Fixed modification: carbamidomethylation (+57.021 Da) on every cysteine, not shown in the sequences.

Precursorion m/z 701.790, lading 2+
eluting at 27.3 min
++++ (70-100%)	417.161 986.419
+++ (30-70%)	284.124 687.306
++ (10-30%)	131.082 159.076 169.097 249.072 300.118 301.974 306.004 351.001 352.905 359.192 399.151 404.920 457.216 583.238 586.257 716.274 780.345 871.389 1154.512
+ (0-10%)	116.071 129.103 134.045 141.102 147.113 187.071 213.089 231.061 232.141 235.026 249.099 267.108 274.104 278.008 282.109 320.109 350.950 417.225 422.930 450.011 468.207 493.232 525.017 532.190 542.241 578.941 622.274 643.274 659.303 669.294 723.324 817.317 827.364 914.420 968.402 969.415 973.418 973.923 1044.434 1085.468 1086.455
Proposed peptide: RNADETPSDPADD
P(correct): 99%
Modifications: none; Intensity explained: 68%; Bonds covered: 8 of 12; Order not shown by the fragments: R1-D4, P7-S8
Annotation: b9 986.419; y4 417.161; b6 687.306; int DPA 284.124; y7 716.274; y2 249.072; int PA 169.097; y4-H2O 399.151; b5 586.257; int AD-CO 159.076; int PSD 300.118; int PSDPAD 583.238; b8 871.389; b4 457.216; b11 1154.512; b6-H2O 669.294; int PA-CO 141.102; b9-H2O 968.402; int PSD-H2O 282.109; y5 532.190; y8 817.317; y3 320.109; b10(2+) 542.241; y1 134.045; int AD 187.071; y2-H2O 231.061; int PSDPA 468.207; int DP 213.089

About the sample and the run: In terms of species, the sample is from Arabidopsis thaliana. Sample conditions: strain: Columbia-0; genotype: wild type. Enzyme used for proteolysis: trypsin. The mass spectrometer used was Q Exactive HF, with HCD as the fragmentation method.